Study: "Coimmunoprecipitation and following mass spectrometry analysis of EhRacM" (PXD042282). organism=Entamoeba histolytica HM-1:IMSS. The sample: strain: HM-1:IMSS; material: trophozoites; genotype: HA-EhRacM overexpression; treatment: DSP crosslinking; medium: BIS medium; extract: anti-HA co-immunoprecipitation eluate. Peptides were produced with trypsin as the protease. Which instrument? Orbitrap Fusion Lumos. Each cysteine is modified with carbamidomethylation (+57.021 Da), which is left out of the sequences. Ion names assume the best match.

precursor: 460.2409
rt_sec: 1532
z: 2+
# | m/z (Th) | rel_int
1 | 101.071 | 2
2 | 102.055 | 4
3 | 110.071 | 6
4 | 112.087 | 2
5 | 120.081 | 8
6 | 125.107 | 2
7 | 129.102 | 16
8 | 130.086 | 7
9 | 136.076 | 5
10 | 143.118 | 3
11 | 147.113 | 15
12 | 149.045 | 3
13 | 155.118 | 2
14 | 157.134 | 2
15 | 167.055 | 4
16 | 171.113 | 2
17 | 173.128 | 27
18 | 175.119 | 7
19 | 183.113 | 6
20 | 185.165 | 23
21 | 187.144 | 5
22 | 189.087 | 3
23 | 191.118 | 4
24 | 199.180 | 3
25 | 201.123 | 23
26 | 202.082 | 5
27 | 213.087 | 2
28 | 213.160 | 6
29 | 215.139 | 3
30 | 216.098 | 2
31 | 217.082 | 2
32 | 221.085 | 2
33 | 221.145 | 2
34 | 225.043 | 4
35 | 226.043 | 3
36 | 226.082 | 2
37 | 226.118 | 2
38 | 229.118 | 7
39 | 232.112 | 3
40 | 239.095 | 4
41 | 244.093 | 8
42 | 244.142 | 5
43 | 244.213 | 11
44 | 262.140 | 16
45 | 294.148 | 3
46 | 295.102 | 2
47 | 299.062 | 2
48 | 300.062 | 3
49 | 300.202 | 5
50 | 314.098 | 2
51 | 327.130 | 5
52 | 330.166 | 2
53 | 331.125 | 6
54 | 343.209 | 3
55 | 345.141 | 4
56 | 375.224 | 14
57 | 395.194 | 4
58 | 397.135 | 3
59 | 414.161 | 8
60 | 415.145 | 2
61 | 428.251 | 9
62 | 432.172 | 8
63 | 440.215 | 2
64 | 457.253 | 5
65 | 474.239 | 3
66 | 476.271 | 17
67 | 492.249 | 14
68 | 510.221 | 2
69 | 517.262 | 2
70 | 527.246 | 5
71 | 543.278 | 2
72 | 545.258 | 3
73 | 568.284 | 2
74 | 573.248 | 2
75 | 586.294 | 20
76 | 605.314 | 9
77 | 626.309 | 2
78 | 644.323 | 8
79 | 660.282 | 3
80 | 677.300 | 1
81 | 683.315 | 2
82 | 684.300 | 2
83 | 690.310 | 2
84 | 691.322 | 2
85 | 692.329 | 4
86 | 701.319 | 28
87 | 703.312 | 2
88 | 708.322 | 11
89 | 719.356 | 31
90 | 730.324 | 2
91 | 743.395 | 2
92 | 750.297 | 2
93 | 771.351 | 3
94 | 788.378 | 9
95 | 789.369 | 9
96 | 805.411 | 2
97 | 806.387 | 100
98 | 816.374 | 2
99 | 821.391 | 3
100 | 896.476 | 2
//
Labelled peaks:
y1 147.11
y2 262.14
y3 375.22
y4 476.27
y5 605.31
y6 719.36
y7 806.39
b2 201.12
b5 545.26
y1-H2O 129.10
y1-NH3 130.09
y7-H2O 788.38
y7-NH3 789.37
b2-H2O 183.11
b5-H2O 527.25
a2 173.13
a5 517.26
TL-CO internal 187.14
SN internal 202.08
TL internal 215.14
NE-CO internal 216.10
NE-H2O internal 226.08
LD internal 229.12
NE internal 244.09
NET-H2O internal 327.13
TLD internal 330.17
SNE internal 331.13
NET internal 345.14
SNET internal 432.17
imm(E) 102.06
Peptide matches:
  ISNETLDK (99%)
Modified residues: none | Chemical formula: C38H66N10O16 | Calculated monoisotopic mass: 918.4658 Da | Backbone bonds with an ion: 7 of 7 | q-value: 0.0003 | Protein: Vacuolar proton pump subunit B (EHI_189850, A0A8U0WP39) | Measured neutral mass: 918.467 Da